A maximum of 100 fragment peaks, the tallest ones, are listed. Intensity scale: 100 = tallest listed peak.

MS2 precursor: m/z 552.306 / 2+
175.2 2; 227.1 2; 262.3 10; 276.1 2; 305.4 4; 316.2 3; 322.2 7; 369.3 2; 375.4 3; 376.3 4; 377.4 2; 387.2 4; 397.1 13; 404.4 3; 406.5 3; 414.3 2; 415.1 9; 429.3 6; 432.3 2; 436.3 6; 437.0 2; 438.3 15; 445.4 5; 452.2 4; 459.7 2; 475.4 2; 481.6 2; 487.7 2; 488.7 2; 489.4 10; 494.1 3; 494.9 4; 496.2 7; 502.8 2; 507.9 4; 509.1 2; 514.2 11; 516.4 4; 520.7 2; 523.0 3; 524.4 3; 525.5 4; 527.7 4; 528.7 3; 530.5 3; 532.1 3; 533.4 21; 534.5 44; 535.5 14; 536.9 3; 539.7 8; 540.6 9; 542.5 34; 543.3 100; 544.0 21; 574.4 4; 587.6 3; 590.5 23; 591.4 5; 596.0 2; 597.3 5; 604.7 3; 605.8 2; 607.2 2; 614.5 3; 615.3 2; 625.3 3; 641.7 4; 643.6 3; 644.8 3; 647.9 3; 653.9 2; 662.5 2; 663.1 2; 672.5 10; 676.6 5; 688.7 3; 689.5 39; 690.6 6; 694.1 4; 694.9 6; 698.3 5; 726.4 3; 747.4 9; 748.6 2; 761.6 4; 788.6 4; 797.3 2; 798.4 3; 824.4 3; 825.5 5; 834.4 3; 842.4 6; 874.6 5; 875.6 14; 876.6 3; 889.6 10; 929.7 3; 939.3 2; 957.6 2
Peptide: VDTVVTNLSR [almost certain, 99%]
Calculated mass: 1102.5982 Da; Intensity explained: 38%
Matched peaks:
175.2 y1 +R
262.3 y2 +S
375.4 y3 +L
489.4 y4 +N
590.5 y5 +T
689.5 y6 +V
788.6 y7 +V
889.6 y8 +T
316.2 b3 +VDT
415.1 b4 +V
514.2 b5 +V
672.5 y6-NH3
397.1 b4-H2O
825.5 b8-NH3
543.3 precursor-H2O^2+
591.4 y5 13C
690.6 y6 13C

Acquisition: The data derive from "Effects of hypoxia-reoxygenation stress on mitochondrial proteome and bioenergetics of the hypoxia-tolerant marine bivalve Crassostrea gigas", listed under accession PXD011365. Sample source (organism): Magallana gigas. Recorded for this sample: material: gill mitochondria. Proteins were cut into peptides with trypsin. Note that fragmentation was by CID. Low-resolution MS/MS; allow 0.5 m/z on fragment masses.